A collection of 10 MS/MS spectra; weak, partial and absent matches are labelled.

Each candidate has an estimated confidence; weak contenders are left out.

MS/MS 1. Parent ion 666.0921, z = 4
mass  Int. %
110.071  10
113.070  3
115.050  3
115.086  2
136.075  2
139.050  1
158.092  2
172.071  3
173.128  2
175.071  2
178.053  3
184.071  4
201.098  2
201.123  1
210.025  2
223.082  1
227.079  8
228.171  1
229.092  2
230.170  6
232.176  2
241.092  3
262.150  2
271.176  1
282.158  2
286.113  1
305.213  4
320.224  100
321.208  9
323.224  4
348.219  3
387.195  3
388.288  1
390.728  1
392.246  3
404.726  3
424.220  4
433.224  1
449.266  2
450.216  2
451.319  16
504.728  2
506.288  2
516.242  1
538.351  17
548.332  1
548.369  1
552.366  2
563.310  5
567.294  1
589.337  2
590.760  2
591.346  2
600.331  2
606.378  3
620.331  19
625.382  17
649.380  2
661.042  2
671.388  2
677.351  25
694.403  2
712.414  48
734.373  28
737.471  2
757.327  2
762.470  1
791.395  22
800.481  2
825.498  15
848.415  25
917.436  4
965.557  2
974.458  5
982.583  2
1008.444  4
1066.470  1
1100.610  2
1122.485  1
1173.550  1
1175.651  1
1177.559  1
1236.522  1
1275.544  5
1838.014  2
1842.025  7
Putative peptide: [TMTpro]-SGGGGGGGGC[Carbamidomethyl]GGGGGVSSLRISSSK[TMTpro] picked at isotope +1 - 90%
Taxon: Homo sapiens
Fragment matches: 115.050 internal GG | 172.071 internal GGG | 173.128 internal SL-CO | 175.071 internal SS | 201.123 internal SL | 229.092 internal GGGG | 305.213 tag ion | 392.246 b1 | 449.266 b2 | 451.319 y1 | 506.288 b3 | 538.351 y2 | 563.310 b4 | 620.331 b5 | 625.382 y3 | 677.351 b6 | 694.403 y4-H2O | 712.414 y4 | 734.373 b7 | 791.395 b8 | 825.498 y5 | 848.415 b9 | 1008.444 b10 | 1122.485 b12 | 1236.522 b14 | 1275.544 b15-H2O

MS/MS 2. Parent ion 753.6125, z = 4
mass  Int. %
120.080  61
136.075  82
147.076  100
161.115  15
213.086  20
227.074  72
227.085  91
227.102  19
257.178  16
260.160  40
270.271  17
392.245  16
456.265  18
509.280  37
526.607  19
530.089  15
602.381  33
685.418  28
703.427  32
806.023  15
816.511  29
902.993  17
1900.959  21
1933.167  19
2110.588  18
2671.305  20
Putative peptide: [TMTpro]-SPLTIC[Carbamidomethyl]FPEYPGSNTYEDAAAYIQ - 90%
Taxon: Rattus norvegicus
Fragment matches: 120.080 F immonium | 136.075 Y immonium | 147.076 y1 | 227.102 internal PE | 260.160 y2 | 392.245 b1 | 602.381 b3 | 685.418 b4-H2O | 703.427 b4 | 816.511 b5

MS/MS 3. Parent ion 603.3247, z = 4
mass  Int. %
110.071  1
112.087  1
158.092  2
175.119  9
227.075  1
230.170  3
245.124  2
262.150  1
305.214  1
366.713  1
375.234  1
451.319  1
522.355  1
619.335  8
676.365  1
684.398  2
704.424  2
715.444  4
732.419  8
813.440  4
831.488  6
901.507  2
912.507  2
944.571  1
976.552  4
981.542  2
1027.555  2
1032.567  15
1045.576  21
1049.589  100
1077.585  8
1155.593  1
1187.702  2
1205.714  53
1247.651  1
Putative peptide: [TMTpro]-IEHEVSSSGQEVQSSAK[TMTpro] - 90%
Taxon: Homo sapiens
Fragment matches: 110.071 H immonium | 305.214 tag ion | 451.319 y1 | 522.355 y2 | 619.335 y9++ | 684.398 b3 | 813.440 b4 | 912.507 b5 | 1155.593 b8-H2O

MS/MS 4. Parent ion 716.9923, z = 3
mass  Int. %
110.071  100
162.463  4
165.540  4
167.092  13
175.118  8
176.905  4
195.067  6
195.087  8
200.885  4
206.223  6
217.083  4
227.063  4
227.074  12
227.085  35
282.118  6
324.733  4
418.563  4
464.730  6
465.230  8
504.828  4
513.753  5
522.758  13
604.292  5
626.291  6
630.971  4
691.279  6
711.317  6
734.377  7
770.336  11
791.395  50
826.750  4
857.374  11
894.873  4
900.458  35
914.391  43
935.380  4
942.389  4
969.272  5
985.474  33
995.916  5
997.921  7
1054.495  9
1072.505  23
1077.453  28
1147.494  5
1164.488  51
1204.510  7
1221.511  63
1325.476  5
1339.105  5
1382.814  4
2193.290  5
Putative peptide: [TMTpro]-GSGGGGGGHGSYGSGSSSGGYR - 90%
Taxon: Homo sapiens
Fragment matches: 110.071 H immonium | 167.092 internal GH-CO | 175.118 y1 | 195.087 internal GH | 282.118 internal HGS | 464.730 b9++ | 626.291 y6 | 711.317 precursor-NH3+++ | 734.377 b7 | 770.336 y8 | 791.395 b8 | 857.374 y9 | 914.391 y10 | 985.474 b10 | 1054.495 b11-H2O | 1072.505 b11 | 1077.453 y11 | 1164.488 y12 | 1221.511 y13

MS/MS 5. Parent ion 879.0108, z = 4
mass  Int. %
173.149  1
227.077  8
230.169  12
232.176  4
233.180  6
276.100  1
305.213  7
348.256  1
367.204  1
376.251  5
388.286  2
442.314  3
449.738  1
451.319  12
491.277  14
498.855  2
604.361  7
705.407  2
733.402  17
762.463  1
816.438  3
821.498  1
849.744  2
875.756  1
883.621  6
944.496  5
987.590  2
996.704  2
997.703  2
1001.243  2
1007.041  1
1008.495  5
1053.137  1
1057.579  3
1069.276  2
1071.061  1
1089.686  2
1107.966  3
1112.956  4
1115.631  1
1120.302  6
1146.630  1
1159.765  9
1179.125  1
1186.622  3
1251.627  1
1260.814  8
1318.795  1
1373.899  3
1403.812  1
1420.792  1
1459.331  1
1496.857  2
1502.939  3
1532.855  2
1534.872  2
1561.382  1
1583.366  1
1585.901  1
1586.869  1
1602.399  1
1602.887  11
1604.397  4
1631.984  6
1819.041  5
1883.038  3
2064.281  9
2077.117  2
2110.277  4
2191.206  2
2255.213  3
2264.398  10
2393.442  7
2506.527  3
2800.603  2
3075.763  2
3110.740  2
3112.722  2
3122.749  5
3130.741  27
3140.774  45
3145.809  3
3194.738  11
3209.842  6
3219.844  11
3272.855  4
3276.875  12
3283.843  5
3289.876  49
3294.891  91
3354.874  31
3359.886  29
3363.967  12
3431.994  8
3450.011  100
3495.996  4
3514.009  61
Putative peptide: [TMTpro]-ADLEM[Oxidation]QIENLK[TMTpro]EELAYLK[TMTpro]K[TMTpro] picked at isotope +2 - 70%; or [TMTpro]-ADLEM[Oxidation]QIEN[Deamidated]LK[TMTpro]EELAYLK[TMTpro]K[TMTpro] picked at isotope +1 - 20%
Fragment matches, taking the likeliest candidate: 305.213 tag ion | 348.256 a1 | 376.251 b1 | 442.314 y2++ | 451.319 y1 | 491.277 b2 | 498.855 y3++ | 604.361 b3 | 705.407 a4 | 733.402 b4 | 816.438 b5-CH4SO | 883.621 y2 | 944.496 b6-CH4SO | 996.704 y3 | 997.703 y3 13C | 1008.495 b6 | 1057.579 b7-CH4SO | 1159.765 y4 | 1186.622 b8-CH4SO

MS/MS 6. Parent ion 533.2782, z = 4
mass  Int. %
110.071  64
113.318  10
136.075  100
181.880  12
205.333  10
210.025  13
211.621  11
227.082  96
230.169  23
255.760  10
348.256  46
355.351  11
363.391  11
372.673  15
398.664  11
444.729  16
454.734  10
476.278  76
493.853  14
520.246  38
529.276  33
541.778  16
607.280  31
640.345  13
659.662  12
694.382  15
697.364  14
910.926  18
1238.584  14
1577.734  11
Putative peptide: [TMTpro]-GGGYGSGGGK[TMTpro]HSSGGGSR - 60%; or none of these - 40%
Fragment matches: 110.071 H immonium | 136.075 Y immonium | 372.673 y8++ | 476.278 b3 | 520.246 y6 | 607.280 y7

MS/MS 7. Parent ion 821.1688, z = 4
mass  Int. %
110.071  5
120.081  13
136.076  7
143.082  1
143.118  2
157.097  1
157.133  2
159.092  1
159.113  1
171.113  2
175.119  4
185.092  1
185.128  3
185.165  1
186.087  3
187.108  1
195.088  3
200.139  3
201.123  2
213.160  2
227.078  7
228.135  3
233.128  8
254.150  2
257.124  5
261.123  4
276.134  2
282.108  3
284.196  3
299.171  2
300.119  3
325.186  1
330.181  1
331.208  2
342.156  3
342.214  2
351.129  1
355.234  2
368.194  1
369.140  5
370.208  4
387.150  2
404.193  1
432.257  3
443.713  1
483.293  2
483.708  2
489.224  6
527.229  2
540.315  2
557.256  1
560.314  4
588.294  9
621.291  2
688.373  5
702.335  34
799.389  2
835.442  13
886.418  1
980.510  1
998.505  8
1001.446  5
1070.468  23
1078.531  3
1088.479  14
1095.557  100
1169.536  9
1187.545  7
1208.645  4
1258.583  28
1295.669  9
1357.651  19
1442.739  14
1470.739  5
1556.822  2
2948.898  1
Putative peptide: FSK[TMTpro]VEDM[Oxidation]AELTC[Carbamidomethyl]LNEASVLHNLRER - 40%; or none of these - 60%
Fragment matches: 110.071 H immonium | 120.081 F immonium | 175.119 y1 | 1258.583 y21++ | 1357.651 b9 | 1470.739 b10

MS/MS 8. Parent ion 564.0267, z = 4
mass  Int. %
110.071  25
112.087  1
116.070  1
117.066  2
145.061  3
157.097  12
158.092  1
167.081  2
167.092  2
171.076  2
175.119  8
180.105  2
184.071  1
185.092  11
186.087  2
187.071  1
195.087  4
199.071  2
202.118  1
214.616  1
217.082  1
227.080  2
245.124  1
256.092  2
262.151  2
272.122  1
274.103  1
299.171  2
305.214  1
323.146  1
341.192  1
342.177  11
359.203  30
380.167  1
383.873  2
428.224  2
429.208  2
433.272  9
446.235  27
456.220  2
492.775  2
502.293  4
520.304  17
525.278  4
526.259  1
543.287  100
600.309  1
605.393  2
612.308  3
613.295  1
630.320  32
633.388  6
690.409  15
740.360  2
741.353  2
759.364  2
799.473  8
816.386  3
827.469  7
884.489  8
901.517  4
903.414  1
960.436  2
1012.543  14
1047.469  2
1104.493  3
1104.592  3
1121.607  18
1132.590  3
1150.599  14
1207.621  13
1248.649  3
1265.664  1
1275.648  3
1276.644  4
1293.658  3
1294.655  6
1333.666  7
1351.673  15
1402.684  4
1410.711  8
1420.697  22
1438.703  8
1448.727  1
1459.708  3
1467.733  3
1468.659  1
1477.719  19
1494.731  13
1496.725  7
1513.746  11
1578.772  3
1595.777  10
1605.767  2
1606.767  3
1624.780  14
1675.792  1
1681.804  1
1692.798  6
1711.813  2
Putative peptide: [TMTpro]-QSLGHGQHGSGSGQ[Deamidated]SPSPSR - 99%
Taxon: Homo sapiens
Fragment matches: 110.071 H immonium | 112.087 R-NH3 immonium | 117.066 internal GS-CO | 145.061 internal GS | 157.097 internal SP-CO | 158.092 y1-NH3 | 167.081 internal SP-H2O | 167.092 internal GH-CO | 175.119 y1 | 180.105 y3++ | 185.092 internal SP | 186.087 internal GQ | 187.071 internal GQ[Deamidated] | 195.087 internal GH | 199.071 internal Q[Deamidated]S-H2O | 214.616 y4-H2O++ | 217.082 internal Q[Deamidated]S | 245.124 y2-NH3 | 256.092 internal SGQ[Deamidated]-H2O | 262.151 y2 | 272.122 internal SPS | 274.103 internal SGQ[Deamidated] | 305.214 tag ion | 323.146 internal HGQ | 341.192 y3-H2O | 342.177 y3-NH3 | 359.203 y3 | 380.167 internal GHGQ | 383.873 b8+++ | 428.224 y4-H2O | 429.208 y4-NH3 | 433.272 b1 | 446.235 y4 | 502.293 b2-H2O | 520.304 b2 | 525.278 y5-H2O | 526.259 y5-NH3 | 543.287 y5 | 605.393 a3 | 612.308 y6-H2O | 613.295 y6-NH3 | 630.320 y6 | 633.388 b3 | 690.409 b4 | 741.353 y7-H2O | 759.364 y7 | 799.473 a5 | 816.386 y8 | 827.469 b5 | 884.489 b6 | 903.414 y9 | 960.436 y10 | 1012.543 b7 | 1047.469 y11 | 1104.493 y12 | 1132.590 b8-NH3 | 1265.664 a10 | 1275.648 b10-H2O | 1276.644 b10-NH3 | 1293.658 b10 | 1333.666 b11-NH3 | 1420.697 b12-NH3 | 1477.719 b13-NH3 | 1494.731 b13 | 1605.767 b14-H2O | 1606.767 b14-H2O 13C | 1692.798 b15-H2O

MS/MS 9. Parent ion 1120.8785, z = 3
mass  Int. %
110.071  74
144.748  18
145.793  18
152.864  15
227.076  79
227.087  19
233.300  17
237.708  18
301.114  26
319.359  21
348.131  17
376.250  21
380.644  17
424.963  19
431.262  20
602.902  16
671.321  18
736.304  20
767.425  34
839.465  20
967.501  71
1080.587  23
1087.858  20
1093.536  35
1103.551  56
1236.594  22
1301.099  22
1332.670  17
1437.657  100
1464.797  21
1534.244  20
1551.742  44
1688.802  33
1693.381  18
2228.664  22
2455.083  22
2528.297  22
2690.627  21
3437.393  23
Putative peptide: [TMTpro]-ALYDAELSQM[Oxidation]QTHISDTSVVLSMDNNR picked at isotope +2 - 50%; or none of these - 50%
Fragment matches: 110.071 H immonium | 376.250 b1 | 736.304 y6 | 767.425 b4 | 967.501 b6 | 1080.587 b7 | 1437.657 y13

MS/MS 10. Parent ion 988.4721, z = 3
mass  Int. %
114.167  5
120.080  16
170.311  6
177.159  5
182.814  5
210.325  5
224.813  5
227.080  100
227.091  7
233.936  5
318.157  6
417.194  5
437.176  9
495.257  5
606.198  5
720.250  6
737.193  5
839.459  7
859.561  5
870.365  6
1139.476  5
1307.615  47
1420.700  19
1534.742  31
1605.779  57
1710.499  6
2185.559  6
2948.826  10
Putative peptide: [TMTpro]-QTFTGHESDINAIC[Carbamidomethyl]FFPNGNAFAT - 60%; or none of these - 40%
Fragment matches: 120.080 F immonium | 839.459 b5 | 1307.615 b9 | 1420.700 b10 | 1534.742 b11 | 1605.779 b12

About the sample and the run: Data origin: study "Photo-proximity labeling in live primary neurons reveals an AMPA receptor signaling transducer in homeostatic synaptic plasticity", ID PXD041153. The origin of the sample is Rattus norvegicus. Digestion protease: trypsin. The mass spectrometer was Orbitrap Exploris 480. Where isotope peaks gave a fragment's charge, it was converted to its singly charged m/z.